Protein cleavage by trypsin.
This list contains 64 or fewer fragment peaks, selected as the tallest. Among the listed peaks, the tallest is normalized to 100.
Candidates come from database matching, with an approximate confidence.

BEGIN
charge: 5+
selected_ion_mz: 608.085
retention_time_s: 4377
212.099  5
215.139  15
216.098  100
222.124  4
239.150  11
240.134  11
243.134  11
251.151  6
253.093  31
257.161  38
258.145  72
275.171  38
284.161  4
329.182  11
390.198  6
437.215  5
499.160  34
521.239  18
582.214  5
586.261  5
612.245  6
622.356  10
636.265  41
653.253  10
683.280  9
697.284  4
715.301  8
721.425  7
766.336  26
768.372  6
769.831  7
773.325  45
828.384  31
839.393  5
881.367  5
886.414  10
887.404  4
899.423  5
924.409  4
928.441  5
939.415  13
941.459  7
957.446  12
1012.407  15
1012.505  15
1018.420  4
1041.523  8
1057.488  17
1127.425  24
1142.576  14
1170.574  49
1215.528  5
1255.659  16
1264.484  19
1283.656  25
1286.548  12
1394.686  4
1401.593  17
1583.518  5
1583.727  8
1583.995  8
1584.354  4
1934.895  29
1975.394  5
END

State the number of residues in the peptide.
Peptide length = 27 residues.

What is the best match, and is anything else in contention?
SQLEAERDNLASALHDAEEALHDMDQK (confidence 0.99)

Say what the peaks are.
b2 216.098, y2-17 258.145, y6 773.325, y5 636.265, y2-18 257.161, y2 275.171, int. HDMD 499.160, y4 521.239, y12 1401.593, y8 957.446, b3 329.182, y7 886.414, y13^2 769.831, y3 390.198, b23^3 839.393, y10 1215.528, int. ALHD 437.215

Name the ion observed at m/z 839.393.
m/z: 839.393 | Ion: b23^3 | Description: the first 23 residues (SQLEAERDNLASALHDAEEALHD), charge 3+